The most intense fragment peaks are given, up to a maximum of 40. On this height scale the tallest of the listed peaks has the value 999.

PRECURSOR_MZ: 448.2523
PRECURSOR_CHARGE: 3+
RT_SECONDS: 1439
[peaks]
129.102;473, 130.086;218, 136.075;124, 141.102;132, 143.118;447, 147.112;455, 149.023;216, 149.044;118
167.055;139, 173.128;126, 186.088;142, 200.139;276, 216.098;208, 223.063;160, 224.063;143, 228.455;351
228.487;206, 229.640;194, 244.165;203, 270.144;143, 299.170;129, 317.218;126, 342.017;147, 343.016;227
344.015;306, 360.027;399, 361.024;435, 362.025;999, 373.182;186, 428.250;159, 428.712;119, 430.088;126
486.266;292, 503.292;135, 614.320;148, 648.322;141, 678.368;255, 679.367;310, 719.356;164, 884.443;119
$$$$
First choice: SREIQGQVQAVK
Confidence in the match: 90%
Elemental formula: C56H99N19O19; Share of listed intensity explained: 22%; From protein: N-acetyltransferase ESCO1 (ESCO1, Q5FWF5); Protein's organism: Homo sapiens
What each peak is:
129.10 → y1-18
147.11 → y1
486.27 → b4
130.09 → y1-17
373.18 → b3
428.25 → y4-17
614.32 → b5
317.22 → y3

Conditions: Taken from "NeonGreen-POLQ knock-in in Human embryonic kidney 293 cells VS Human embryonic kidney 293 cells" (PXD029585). Biological source: Homo sapiens. The proteins had been digested by trypsin. Acquisition: HCD on Orbitrap Exploris 480.